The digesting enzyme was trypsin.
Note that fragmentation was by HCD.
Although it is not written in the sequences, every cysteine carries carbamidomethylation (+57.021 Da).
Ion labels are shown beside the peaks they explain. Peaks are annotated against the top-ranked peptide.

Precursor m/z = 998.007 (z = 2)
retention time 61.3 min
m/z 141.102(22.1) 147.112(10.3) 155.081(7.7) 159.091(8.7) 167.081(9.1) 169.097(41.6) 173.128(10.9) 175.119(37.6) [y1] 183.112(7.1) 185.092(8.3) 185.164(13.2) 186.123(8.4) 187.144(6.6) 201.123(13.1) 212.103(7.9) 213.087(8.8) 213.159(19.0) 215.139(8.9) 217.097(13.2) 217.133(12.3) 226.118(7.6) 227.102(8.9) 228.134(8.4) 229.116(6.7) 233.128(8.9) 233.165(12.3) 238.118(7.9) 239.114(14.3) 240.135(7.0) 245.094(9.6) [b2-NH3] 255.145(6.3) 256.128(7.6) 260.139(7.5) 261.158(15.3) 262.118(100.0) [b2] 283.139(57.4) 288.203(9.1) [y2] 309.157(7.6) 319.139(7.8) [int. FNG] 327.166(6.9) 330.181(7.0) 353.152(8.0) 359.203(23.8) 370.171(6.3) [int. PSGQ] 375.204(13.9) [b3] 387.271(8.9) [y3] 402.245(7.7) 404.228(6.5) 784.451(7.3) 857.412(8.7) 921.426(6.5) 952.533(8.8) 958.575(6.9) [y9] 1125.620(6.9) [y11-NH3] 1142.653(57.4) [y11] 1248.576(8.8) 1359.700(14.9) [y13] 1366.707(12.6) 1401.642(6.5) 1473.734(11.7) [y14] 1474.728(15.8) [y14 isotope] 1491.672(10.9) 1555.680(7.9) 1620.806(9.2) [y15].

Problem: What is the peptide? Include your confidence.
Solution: FNIFNGCPSGQTATIVLR
Match probability: 0.99
Other candidates: none

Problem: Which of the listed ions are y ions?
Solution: y1, y2, y3, y9, y11, y13, y14 and y15.

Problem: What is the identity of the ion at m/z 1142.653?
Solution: m/z: 1142.653 | Ion: y11 | Description: the last 11 residues (PSGQTATIVLR), charge 1+

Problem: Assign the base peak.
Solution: It is b2 at m/z 262.118: the first 2 residues (FN), charge 1+.

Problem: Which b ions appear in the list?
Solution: b2 and b3.